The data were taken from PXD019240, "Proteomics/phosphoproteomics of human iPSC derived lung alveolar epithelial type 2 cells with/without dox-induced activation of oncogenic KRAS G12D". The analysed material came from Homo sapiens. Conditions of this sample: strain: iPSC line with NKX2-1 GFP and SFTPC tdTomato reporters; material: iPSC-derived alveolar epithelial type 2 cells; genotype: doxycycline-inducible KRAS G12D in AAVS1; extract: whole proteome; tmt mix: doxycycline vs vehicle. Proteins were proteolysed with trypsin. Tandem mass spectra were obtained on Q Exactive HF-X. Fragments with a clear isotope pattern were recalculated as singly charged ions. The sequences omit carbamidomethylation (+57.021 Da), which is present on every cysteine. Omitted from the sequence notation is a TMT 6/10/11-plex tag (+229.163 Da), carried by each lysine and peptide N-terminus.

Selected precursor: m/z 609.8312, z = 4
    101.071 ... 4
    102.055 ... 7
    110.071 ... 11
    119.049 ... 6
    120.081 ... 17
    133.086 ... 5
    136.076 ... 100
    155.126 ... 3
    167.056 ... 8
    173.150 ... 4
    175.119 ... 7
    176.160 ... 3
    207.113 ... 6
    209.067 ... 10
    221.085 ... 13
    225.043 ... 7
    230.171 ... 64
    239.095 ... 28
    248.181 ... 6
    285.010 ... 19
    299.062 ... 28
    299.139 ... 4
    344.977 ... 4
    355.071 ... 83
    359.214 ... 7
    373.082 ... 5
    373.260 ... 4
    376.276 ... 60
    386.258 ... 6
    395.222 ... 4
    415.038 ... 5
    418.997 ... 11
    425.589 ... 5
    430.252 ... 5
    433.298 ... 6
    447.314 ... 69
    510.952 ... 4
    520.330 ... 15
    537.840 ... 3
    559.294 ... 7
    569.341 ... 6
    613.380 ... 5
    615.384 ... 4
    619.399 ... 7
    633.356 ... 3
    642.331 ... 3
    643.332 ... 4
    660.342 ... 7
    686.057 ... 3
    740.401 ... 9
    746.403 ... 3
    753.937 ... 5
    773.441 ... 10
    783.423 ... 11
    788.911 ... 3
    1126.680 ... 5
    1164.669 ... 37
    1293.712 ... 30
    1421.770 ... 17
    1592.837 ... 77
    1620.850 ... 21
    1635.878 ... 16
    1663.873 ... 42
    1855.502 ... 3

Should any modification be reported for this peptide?
The answer is no.

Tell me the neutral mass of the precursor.
In daltons, 2435.296, from (m/z − 1.00728) × 4.

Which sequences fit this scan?
1. EAETFKEQGNAYYAK 0.99

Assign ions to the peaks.
  101.07 imm. Q
  102.06 imm. E
  120.08 imm. F
  136.08 imm. Y
  230.17 intact tag
  359.21 b1
  376.28 y1
  430.25 b2
  447.31 y2
  559.29 b3
  642.33 b4-H2O
  660.34 b4
  773.44 y4
  1164.67 b6
  1293.71 b7
  1421.77 b8
  1592.84 b10
  1635.88 a11
  1663.87 b11

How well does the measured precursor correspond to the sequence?
The expected m/z is 609.8308, making the error +0.6 ppm.

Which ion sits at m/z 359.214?
m/z 359.214 is due to b1, that is, the first residue (E), charge 1+.

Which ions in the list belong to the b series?
b1, b2, b3, b4, b6, b7, b8, b10 and b11.